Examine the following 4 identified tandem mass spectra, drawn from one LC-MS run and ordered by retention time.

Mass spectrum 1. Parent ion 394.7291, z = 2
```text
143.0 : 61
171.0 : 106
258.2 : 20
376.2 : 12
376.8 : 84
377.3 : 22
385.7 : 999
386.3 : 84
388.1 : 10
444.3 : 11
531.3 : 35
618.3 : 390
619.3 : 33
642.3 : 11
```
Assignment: GLSSPVTK
ID confidence: 0.99
Alternative assignments: none close
Identified fragments:
- 143.0: a2
- 171.0: b2
- 258.2: b3
- 385.7: p-18^2
- 444.3: y4
- 531.3: y5
- 618.3: y6
- 619.3: y6 iso1
- 642.3: b7

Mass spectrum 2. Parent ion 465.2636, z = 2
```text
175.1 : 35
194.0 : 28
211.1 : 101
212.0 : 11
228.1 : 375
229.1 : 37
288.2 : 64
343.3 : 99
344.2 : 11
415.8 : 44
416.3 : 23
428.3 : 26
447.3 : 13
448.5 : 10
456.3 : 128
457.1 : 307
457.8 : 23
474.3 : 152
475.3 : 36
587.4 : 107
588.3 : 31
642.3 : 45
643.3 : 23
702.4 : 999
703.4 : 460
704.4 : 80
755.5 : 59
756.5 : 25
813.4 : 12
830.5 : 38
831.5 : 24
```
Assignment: VQDLWLR
ID confidence: 0.99
Alternative assignments: none close
Identified fragments:
- 175.1: y1
- 211.1: b2-17
- 228.1: b2
- 288.2: y2
- 343.3: b3
- 415.8: y6^2
- 428.3: a4
- 474.3: y3
- 475.3: y3 iso1
- 587.4: y4
- 588.3: y4 iso1
- 642.3: b5
- 643.3: b5 iso1
- 702.4: y5
- 703.4: y5 iso1
- 755.5: b6
- 756.5: b6 iso1
- 813.4: y6-17
- 830.5: y6
- 831.5: y6 iso1

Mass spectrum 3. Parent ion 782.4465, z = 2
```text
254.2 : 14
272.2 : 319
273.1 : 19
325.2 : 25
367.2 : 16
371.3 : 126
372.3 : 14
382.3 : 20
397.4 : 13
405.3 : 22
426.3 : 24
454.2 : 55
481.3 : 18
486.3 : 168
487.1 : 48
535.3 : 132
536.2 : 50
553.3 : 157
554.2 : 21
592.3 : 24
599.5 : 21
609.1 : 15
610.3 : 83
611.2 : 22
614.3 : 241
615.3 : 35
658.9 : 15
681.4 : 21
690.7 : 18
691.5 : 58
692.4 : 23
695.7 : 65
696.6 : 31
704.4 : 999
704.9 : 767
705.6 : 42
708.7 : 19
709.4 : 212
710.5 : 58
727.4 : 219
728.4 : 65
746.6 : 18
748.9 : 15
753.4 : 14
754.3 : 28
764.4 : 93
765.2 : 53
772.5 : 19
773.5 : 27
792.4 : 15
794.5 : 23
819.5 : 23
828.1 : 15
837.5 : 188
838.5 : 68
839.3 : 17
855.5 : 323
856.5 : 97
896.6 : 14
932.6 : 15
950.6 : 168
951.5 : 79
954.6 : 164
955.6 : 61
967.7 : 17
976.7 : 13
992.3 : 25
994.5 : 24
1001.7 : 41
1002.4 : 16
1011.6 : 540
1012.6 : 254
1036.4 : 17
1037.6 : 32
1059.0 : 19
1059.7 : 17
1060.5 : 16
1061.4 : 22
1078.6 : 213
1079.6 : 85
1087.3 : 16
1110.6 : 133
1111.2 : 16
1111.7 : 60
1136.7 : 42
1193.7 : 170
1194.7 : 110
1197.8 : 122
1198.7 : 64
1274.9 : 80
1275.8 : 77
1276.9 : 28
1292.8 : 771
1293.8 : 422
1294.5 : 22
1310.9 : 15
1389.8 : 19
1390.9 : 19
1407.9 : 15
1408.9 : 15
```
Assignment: GVPLSVGVQLQDVPR
ID confidence: 0.99
Alternative assignments: none close
Identified fragments:
- 272.2: y2
- 371.3: y3
- 372.3: y3 iso1
- 426.3: a5
- 454.2: b5
- 486.3: y4
- 487.1: y4 iso1
- 535.3: b6-18
- 536.2: b6-18 iso1
- 553.3: b6
- 554.2: b6 iso1
- 592.3: b7-18
- 599.5: y11^2
- 610.3: b7
- 611.2: b7 iso1
- 614.3: y5
- 615.3: y5 iso1
- 681.4: a8
- 691.5: b8-18
- 692.4: b8-18 iso1
- 704.4: y13^2
- 709.4: b8
- 727.4: y6
- 728.4: y6 iso1
- 773.5: p-18^2
- 819.5: b9-18
- 837.5: b9
- 855.5: y7
- 856.5: y7 iso1
- 950.6: b10
- 951.5: b10 iso1
- 954.6: y8
- 955.6: y8 iso1
- 994.5: y9-17
- 1011.6: y9
- 1012.6: y9 iso1
- 1078.6: b11
- 1079.6: b11 iso1
- 1110.6: y10
- 1193.7: b12
- 1194.7: b12 iso1
- 1197.8: y11
- 1198.7: y11 iso1
- 1274.9: b13-18
- 1292.8: b13
- 1293.8: b13 iso1

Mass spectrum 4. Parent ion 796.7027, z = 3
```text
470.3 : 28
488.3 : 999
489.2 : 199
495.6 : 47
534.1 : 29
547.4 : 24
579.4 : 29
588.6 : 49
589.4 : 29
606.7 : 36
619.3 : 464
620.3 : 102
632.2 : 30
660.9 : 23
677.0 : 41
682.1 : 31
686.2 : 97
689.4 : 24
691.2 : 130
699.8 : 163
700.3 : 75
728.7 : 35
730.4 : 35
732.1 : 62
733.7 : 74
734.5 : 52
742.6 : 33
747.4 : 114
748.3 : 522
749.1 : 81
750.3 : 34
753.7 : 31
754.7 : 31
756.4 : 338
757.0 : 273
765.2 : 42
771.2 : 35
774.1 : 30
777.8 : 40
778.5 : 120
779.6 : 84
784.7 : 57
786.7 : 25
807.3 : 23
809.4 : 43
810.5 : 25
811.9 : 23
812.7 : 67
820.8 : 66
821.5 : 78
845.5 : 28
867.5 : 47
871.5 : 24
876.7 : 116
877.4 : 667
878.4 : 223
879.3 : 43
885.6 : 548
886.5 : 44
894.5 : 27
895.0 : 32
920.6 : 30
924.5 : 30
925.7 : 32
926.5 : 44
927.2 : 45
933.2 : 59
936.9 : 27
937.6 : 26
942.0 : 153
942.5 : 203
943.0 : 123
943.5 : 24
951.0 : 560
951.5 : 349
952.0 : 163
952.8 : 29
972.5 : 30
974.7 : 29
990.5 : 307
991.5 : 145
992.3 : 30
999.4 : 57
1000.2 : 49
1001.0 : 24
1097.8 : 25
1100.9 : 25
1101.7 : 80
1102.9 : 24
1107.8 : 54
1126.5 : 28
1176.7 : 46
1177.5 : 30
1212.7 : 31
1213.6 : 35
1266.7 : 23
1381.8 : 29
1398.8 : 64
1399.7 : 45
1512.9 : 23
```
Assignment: GHPQYLLDSNSWIEEMPSER
ID confidence: 0.99
Alternative assignments: none close
Identified fragments:
- 470.3: y4-18
- 488.3: y4
- 489.2: y4 iso1
- 619.3: y5
- 620.3: y5 iso1
- 689.4: y11^2
- 691.2: b12-18^2 or b12-17^2
- 699.8: b12^2
- 747.4: b13-18^2
- 748.3: y6
- 749.1: y6 iso1
- 756.4: b13^2
- 809.4: b7
- 810.5: b7 iso1
- 876.7: b15-18^2 or b15-17^2
- 877.4: y7
- 878.4: y7 iso1
- 885.6: b15^2
- 924.5: b8
- 942.0: b16-18^2
- 951.0: b16^2
- 972.5: y8-18
- 990.5: y8
- 991.5: y8 iso1
- 1212.7: b11
- 1398.8: b12
- 1399.7: b12 iso1

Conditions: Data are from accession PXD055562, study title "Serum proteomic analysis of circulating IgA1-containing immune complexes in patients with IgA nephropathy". Sample: Homo sapiens. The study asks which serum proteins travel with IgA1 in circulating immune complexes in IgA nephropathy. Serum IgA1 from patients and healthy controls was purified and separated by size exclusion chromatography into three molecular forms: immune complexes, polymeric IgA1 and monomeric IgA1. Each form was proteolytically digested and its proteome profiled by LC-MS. The sample: material: blood serum; extract: monomeric IgA1 fraction. Enzyme: trypsin. Spectrometer: LTQ Orbitrap Velos. Fragment masses are of low resolution, good to about 0.5 m/z.